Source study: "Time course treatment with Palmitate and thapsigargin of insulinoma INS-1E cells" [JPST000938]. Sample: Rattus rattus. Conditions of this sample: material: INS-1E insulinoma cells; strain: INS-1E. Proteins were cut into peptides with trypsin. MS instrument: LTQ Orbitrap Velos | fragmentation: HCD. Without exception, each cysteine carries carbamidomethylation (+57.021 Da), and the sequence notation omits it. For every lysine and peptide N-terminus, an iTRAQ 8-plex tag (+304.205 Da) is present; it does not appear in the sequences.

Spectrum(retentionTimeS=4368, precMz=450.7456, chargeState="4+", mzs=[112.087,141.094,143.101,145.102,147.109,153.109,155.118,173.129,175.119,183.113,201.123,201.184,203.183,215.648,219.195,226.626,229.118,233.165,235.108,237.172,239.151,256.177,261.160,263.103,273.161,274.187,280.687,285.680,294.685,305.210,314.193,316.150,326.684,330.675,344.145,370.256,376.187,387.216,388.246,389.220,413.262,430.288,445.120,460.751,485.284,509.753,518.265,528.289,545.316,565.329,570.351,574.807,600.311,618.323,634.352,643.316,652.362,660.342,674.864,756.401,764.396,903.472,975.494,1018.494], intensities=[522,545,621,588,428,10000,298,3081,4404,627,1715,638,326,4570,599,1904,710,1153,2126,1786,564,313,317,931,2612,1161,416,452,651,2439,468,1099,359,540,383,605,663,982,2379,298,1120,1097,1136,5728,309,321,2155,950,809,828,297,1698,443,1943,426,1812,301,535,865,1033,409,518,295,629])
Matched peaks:
immonium R-NH3	112.087
internal LS-CO	173.129
y1	175.119
internal LS-H2O	183.113
internal LS	201.123
y3^2	215.648
internal LD	229.118
internal FL-CO	233.165
internal DF-CO	235.108
internal VR	256.177
internal FL	261.160
internal DF	263.103
y4^2	273.161
cleaved tag	305.210
y2-NH3	314.193
internal SLD	316.150
y5^2	330.675
internal LDD	344.145
internal LDF	376.187
y6^2	387.216
y3-NH3	413.262
y3	430.288
y7^2	460.751
y8-NH3^2	509.753
y8^2	518.265
y4-NH3	528.289
y4	545.316
b2	565.329
y9^2	574.807
y10^2	618.323
b3-H2O	634.352
y5-NH3	643.316
b3	652.362
y5	660.342
y11^2	674.864
y6-NH3	756.401
y7-NH3	903.472
y8-NH3	1018.494
Assignment: M(ox)LSLDFLDDVRR (99%)
Molecular formula: C71[13C]7H130N21[15N]O24S | Theoretical neutral mass: 1798.9554 Da | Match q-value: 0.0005 | Neutral mass: 1798.953 Da | Residues the ladder does not order: V10-R11